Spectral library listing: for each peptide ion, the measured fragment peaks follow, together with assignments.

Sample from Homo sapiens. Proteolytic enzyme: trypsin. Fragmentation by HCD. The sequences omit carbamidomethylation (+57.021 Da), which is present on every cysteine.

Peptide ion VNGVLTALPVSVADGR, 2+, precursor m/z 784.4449
133.043;3 136.076;7 143.081;6 148.508;6 157.133;6 [internal-AL-CO]
159.091;5 159.113;5 175.119;4 [y1+] 178.319;43 185.128;4 [internal-AL]
197.128;3 [internal-PV] 201.123;3 214.118;6 [b2+] 215.139;5 [internal-LT] 230.113;4
232.140;22 [y2+] 244.165;3 253.129;3 [b3-H2O+] 256.165;11 268.166;3
271.140;39 [b3+] 314.171;4 323.208;4 324.203;8 325.187;13
339.166;3 339.203;13 342.112;3 342.214;6 [a4+] 343.198;4
352.198;4 [b4-H2O+] 353.182;4 [b4-NH3+] 357.213;4 [internal-VSVA] 370.209;6 [b4+] 384.224;7 [internal-NGVL]
418.205;3 [y4+] 424.256;3 467.261;4 494.264;5 538.299;3
542.791;39 556.309;4 566.366;10 604.304;3 [y6+] 625.341;7
637.368;3 [b7-H2O+] 652.371;3 655.377;3 [b7+] 704.367;5 800.426;94 [y8+]
810.388;3 810.639;5 810.890;7 890.471;3 913.510;34 [y9+]
984.547;31 [y10+] 987.521;11 1066.563;4 1084.574;100 1085.592;60 [y11+]
1195.604;3 1198.678;49 [y12+] 1212.634;4 1354.770;4 [y14+]
Confidence in the match: 0.99

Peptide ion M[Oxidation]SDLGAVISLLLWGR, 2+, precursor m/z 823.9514
136.076;10 148.508;9 159.091;5 [W immonium] 171.076;5 [b2-CH4SO+] 171.113;3 [internal-LG]
175.119;5 [y1+] 178.311;4 178.315;35 178.321;35 200.103;6
201.123;4 [internal-IS] 207.079;5 [a2+] 229.118;3 [internal-DL] 232.140;11 [y2+] 235.074;28 [b2+]
270.145;4 286.103;5 [b3-CH4SO+] 314.171;3 332.091;6 [b3-H2O+] 345.213;4
347.171;4 350.101;40 [b3+] 357.177;4 [internal-DLGA] 367.622;3 418.219;13 [y3+]
426.197;3 435.191;6 [a4+] 438.818;3 444.209;4 456.208;3 [b5-CH4SO+]
460.150;3 463.186;7 [b4+] 520.206;5 [b5+] 527.246;5 [b6-CH4SO+] 531.303;14 [y4+]
545.304;4 563.248;3 [a6+] 573.233;7 [b6-H2O+] 591.243;10 [b6+] 644.386;14 [y5+]
658.386;3 662.316;4 [a7+] 672.302;4 [b7-H2O+] 690.312;9 [b7+] 757.470;8 [y6+]
803.396;5 [b8+] 830.475;4 844.502;52 [y7+] 939.684;3 957.586;69 [y8+]
1016.429;6 1056.654;54 [y9+] 1127.691;29 [y10+] 1129.511;4 1184.712;100 [y11+]
1297.796;22 [y12+] 1363.171;4 1379.442;4 1412.821;14 [y13+] 1435.748;3
1499.854;5 [y14+] 1509.841;4 1523.350;3 1655.493;3
Confidence in the match: 0.99

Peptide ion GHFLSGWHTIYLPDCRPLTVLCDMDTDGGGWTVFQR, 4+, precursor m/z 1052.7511
159.092;54 [W immonium] 175.119;14 [y1+] 178.314;19 178.321;37 195.088;38 [b2+]
217.082;11 272.172;12 342.156;22 [b3+] 450.246;35 [y3+] 512.243;21 [b9++]
549.315;21 [y4+] 559.781;12 [b10-H2O++] 568.786;15 [b10++] 584.315;96 650.317;33 [b11++]
650.362;51 [y5+] 697.399;17 706.860;12 [b12++] 707.361;14 [b12++ isotope] 719.351;14
785.373;12 [b7+] 832.436;23 836.442;16 [y6+] 842.801;18 875.955;16
893.462;26 [y7+] 896.432;13 915.473;13 926.478;24 933.481;12
950.484;28 [y8+] 953.516;12 1007.505;74 [y9+] 1014.542;25 1032.550;20
1058.534;40 1100.584;15 1122.533;34 [y10+] 1123.057;22 1123.545;40 [y10+ isotope]
1151.565;100 1202.088;49 1223.581;31 [y11+] 1233.133;15 1250.104;13
1250.601;37 1259.110;69 1266.593;13 1293.092;21 1299.626;11 [b11+]
1327.610;12 1338.611;23 [y12+] 1339.616;28 [y12+ isotope] 1343.641;14 1352.150;27
1370.159;16 [b23++] 1373.694;19 1377.668;23 1398.632;14 [y24++] 1399.131;39 [y24++ isotope]
1412.707;20 [b12+] 1416.671;12 1493.711;25 1506.708;41
Confidence in the match: 0.99

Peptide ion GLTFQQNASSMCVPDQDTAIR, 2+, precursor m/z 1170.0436
175.119;6 [y1+] 178.315;9 178.322;5 221.128;2 254.150;4 [b3-H2O+]
257.124;2 [internal-QQ] 272.160;5 [b3+] 276.134;3 [internal-FQ] 288.203;3 [y2+] 354.141;2
359.240;2 [y3+] 365.182;1 377.182;2 [internal-TFQ] 401.218;4 [b4-H2O+] 404.193;2 [internal-FQQ]
419.229;2 [b4+] 425.178;2 442.205;1 [internal-QQNA] 460.288;11 [y4+] 505.241;1 [internal-TFQQ]
512.252;2 519.291;1 [a5+] 529.276;2 [b5-H2O+] 530.261;1 [b5-NH3+] 547.287;4 [b5+]
575.314;4 [y5+] 589.272;1 602.257;1 657.334;2 [b6-H2O+] 675.346;2 [b6+]
690.320;2 703.373;15 [y6+] 772.363;4 [b7-NH3+] 789.386;2 [b7+] 818.399;3 [y7+]
825.387;2 842.415;1 [b8-H2O+] 843.399;5 [b8-NH3+] 860.426;5 [b8+] 898.429;2 [y8-NH3+]
915.452;100 [y8+] 930.433;2 [b9-NH3+] 947.458;2 [b9+] 951.927;1 [y17-H2O++] 952.427;2 [y17-H2O++ isotope]
999.453;1 1014.521;14 [y9+] 1147.517;2 [b11-H2O+] 1165.534;1 [b11+] 1174.551;18 [y10+]
1305.590;14 [y11+] 1389.588;1 1392.623;20 [y12+] 1406.623;2 [b13-H2O+] 1407.609;1 [b13-NH3+]
1479.654;28 [y13+] 1550.690;16 [y14+] 1647.708;1 [y15-NH3+] 1664.733;15 [y15+] 1774.775;1 [y16-H2O+]
1775.767;3 [y16-NH3+] 1792.791;9 [y16+] 1920.848;2 [y17+] 1921.850;2 [y17+ isotope]
Confidence in the match: 0.99